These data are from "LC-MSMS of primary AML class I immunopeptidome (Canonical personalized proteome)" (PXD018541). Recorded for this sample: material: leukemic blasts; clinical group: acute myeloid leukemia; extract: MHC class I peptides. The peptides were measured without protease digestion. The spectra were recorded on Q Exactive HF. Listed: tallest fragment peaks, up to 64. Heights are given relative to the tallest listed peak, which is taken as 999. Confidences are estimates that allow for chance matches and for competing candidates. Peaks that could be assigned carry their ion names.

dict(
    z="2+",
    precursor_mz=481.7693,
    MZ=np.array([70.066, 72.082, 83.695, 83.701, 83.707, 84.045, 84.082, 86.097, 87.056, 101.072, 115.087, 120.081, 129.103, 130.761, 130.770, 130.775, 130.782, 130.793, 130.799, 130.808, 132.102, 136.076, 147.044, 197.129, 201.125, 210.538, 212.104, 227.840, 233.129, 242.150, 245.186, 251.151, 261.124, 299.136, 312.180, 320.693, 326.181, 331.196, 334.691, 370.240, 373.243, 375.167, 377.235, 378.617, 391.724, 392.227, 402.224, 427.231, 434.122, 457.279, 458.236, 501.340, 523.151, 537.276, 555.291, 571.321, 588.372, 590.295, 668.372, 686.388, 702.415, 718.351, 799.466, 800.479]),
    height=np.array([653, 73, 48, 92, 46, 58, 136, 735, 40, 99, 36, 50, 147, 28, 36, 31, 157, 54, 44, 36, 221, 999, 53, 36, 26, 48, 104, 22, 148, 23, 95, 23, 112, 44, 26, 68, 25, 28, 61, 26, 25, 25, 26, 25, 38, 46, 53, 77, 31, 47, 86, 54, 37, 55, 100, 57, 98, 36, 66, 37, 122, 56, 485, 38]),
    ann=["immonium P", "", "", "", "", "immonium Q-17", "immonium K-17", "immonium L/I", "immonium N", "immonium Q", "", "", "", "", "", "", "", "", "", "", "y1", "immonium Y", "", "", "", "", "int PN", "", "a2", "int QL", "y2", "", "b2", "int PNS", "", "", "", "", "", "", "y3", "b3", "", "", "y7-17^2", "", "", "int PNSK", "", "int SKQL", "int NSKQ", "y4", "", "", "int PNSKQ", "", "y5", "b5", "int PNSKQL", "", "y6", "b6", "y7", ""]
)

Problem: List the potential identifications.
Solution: YPNSKQLL
How sure: near certain

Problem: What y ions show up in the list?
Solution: y1, y2, y3, y4, y5, y6 and y7.

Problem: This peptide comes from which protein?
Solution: Nucleolus and neural progenitor protein (NEPRO, Q6NW34), residues 500 to 507.